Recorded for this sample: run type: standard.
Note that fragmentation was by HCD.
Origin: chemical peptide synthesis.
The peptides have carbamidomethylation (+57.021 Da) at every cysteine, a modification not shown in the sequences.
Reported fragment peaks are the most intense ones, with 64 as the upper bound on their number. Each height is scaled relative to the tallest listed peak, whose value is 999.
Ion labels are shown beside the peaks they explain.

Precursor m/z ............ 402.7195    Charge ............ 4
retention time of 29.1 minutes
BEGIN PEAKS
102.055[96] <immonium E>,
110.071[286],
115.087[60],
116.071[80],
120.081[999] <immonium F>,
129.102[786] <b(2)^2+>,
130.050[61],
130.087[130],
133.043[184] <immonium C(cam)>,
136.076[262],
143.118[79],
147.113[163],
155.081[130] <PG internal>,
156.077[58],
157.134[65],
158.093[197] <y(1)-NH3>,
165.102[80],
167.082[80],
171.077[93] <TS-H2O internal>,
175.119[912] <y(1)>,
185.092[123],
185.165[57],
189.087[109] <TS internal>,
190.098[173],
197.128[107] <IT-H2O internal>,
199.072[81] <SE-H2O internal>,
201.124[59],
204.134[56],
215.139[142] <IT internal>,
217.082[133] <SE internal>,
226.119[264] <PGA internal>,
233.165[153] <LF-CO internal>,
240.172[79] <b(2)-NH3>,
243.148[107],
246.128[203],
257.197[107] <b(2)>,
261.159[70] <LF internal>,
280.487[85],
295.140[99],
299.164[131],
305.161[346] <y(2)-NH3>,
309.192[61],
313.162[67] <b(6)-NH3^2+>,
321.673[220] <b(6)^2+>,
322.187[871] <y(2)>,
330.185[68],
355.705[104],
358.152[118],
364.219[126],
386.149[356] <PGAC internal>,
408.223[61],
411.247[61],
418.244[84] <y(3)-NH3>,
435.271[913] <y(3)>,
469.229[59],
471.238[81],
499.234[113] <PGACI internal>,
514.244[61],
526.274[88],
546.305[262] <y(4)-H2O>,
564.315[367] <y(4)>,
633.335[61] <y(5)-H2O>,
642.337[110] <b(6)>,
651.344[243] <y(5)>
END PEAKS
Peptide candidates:
1. KKPGACITTSELFR (0.99)
Chemical formula: C70H118N20O21S; Mass error: -0.8 ppm; Bonds covered: 7 of 13; Observed mass: 1606.849 Da